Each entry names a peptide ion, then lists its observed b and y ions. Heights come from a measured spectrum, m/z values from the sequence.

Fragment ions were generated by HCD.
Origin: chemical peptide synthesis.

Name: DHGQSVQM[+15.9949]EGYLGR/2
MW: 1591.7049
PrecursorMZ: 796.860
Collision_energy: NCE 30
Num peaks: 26
175.119 6 y1
232.140 14 y2
253.093 100 b2
310.115 20 b3
345.224 10 y3
438.173 25 b4
508.288 4 y4
525.205 10 b5
565.309 15 y5
578.277 2 y10 2+
624.274 9 b6
670.817 3 y12 2+
694.352 8 y6
739.346 20 y13 2+
752.332 8 b7
841.387 11 y7
899.368 1 b8
969.446 21 y8
1028.410 4 b9
1068.514 10 y9
1085.432 1 b10
1155.546 26 y10
1248.495 3 b11
1283.605 7 y11
1340.626 37 y12
1361.579 3 b12

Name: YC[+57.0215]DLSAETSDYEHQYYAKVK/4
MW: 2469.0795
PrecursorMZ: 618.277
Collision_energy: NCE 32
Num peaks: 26
147.113 24 y1
246.181 26 y2
324.101 24 b2
374.276 12 y3
439.128 53 b3
445.313 13 y4
510.912 4 y12 3+
518.782 19 y8 2+
544.595 7 y13 3+
552.212 14 b4
583.304 11 y9 2+
608.377 15 y5
639.244 18 b5
664.835 42 y10 2+
710.281 18 b6
722.349 70 y11 2+
765.865 100 y12 2+
771.440 16 y6
816.389 92 y13 2+
839.324 13 b7
880.910 22 y14 2+
899.499 12 y7
916.429 11 y15 2+
959.945 8 y16 2+
1036.557 11 y8
1165.600 5 y9

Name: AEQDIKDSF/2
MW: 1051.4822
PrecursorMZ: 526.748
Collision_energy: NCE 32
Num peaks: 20
166.086 60 y1
201.087 89 b2
253.118 14 y2
305.166 2 y5 2+
329.146 9 b3
362.679 1 y6 2+
368.145 3 y3
400.693 1 b7 2+
426.709 9 y7 2+
444.173 18 b4
491.230 2 y8 2+
496.240 100 y4
557.257 5 b5
609.324 46 y5
685.352 1 b6
724.351 48 y6
800.378 8 b7
852.410 30 y7
887.411 8 b8
981.452 2 y8

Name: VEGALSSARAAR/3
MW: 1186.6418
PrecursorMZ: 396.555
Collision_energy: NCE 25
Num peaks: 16
175.119 2 y1
229.118 8 b2
246.156 1 y2
272.669 1 y5 2+
286.140 1 b3
316.185 1 y6 2+
317.193 1 y3
357.177 1 b4
359.701 3 y7 2+
416.243 4 y8 2+
451.762 3 y9 2+
480.273 100 y10 2+
544.331 1 y5
544.794 52 y11 2+
631.363 1 y6
718.395 1 y7

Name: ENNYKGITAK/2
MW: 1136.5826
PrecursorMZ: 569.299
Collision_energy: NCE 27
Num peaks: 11
147.113 100 y1
218.150 40 y2
244.093 25 b2
319.198 56 y3
358.136 21 b3
447.756 26 y8 2+
489.303 57 y5
504.777 52 y9 2+
819.400 20 b7
894.504 26 y8
991.484 26 b9

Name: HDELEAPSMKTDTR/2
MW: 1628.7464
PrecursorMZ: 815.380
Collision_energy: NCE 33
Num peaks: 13
175.119 27 y1
253.093 71 b2
276.167 100 y2
382.136 28 b3
495.220 26 b4
624.262 30 b5
695.299 35 b6
935.461 79 y8
1006.499 71 y9
1135.541 59 y10
1248.625 26 y11
1354.594 35 b12
1377.668 21 y12

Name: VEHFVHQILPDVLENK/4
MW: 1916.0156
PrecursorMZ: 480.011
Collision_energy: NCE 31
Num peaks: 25
147.113 11 y1
229.118 5 b2
252.145 12 y4 2+
261.156 37 y2
301.679 2 y5 2+
366.177 33 b3
375.190 4 b6 2+
390.198 33 y3
407.719 5 y7 2+
439.219 100 b7 2+
495.761 94 b8 2+
503.282 69 y4
513.246 4 b4
552.303 48 b9 2+
602.351 13 y5
612.314 7 b5
658.343 17 b11 2+
707.878 1 b12 2+
717.378 7 y6
749.373 13 b6
814.430 6 y7
877.432 17 b7
990.516 16 b8
1103.600 15 b9
1315.679 2 b11

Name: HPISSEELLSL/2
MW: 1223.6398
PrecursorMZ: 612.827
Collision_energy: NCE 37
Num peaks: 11
110.071 12 imm H
132.102 72 y1
219.134 91 y2
235.119 29 b2
348.203 9 b3
390.680 6 b7 2+
435.235 5 b4
651.310 23 b6
780.352 100 b7
893.436 79 b8
1006.520 7 b9

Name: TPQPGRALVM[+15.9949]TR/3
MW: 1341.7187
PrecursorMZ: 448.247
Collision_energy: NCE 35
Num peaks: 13
175.119 14 y1
199.108 6 b2
212.105 1 y3 2+
276.167 1 y2
327.166 2 b3
423.202 4 y3
424.219 2 b4
460.261 4 y8 2+
508.787 100 y9 2+
522.270 6 y4
572.816 26 y10 2+
621.343 13 y11 2+
706.392 2 y6